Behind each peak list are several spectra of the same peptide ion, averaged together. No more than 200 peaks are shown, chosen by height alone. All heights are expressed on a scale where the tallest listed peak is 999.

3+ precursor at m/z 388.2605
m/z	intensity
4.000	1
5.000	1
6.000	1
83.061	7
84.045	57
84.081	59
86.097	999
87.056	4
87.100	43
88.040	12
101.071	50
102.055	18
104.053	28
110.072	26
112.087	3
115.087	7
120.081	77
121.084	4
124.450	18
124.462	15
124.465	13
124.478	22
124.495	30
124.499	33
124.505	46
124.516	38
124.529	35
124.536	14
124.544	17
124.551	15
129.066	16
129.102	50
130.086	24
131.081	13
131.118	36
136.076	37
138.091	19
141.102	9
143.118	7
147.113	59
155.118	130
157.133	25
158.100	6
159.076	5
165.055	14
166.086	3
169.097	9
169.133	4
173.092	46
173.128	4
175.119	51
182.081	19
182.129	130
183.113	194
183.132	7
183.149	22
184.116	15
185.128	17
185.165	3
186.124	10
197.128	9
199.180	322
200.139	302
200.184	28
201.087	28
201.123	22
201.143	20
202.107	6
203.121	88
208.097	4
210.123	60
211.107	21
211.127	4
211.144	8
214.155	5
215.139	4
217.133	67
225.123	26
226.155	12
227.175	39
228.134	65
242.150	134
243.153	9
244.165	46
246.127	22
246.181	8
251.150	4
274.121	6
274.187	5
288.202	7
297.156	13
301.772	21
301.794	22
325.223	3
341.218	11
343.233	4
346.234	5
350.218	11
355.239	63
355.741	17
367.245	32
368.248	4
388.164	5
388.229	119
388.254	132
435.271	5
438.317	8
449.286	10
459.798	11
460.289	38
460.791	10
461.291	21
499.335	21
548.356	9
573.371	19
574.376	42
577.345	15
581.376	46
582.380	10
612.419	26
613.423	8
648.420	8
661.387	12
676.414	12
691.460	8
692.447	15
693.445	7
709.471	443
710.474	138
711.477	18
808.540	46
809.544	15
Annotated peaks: 147.11 [y1] | 244.17 [y2] | 343.23 [y3] | 499.34 [y4] | 612.42 [y5] | 709.47 [y6] | 808.54 [y7] | 227.18 [b2] | 129.10 [y1-H2O] | 130.09 [y1-NH3] | 226.16 [y2-H2O] | 325.22 [y3-H2O] | 692.45 [y6-NH3] | 460.29 [y8-NH3++] | 199.18 [a2] | 388.25 [parent+++] | 169.13 [int VP-CO] | 183.15 [int PI-CO] | 197.13 [int VP] | 200.14 [int QV-CO] | 211.14 [int PI] | 214.16 [int IQ-CO] | 228.13 [int QV] | 242.15 [int IQ] | 341.22 [int IQV] | 367.25 [int PIR] | 84.05 [imm Q-NH3] | 84.08 [imm K-NH3] | 86.10 [imm L/I] | 101.07 [imm Q] | 112.09 [imm R-NH3] | 87.10 [imm L/I M+1] | 200.18 [a2 M+1] | 243.15 [int IQ M+1] | 368.25 [int PIR M+1] | 460.79 [y8-NH3++ M+1] | 613.42 [y5 M+1] | 693.45 [y6-NH3 M+1] | 710.47 [y6 M+1] | 711.48 [y6 M+2] | 809.54 [y7 M+1]
Leading candidate: LIQVPIRVPK (prob. 99%)
PTMs: none
Formula: C55H99N15O12
Calculated mass: 1161.7598 Da
Matched intensity: 60%
Cleavages seen: 8 of 9
Order not shown by the fragments: none

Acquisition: The sample material stems from Escherichia coli. Dissociation method: HCD.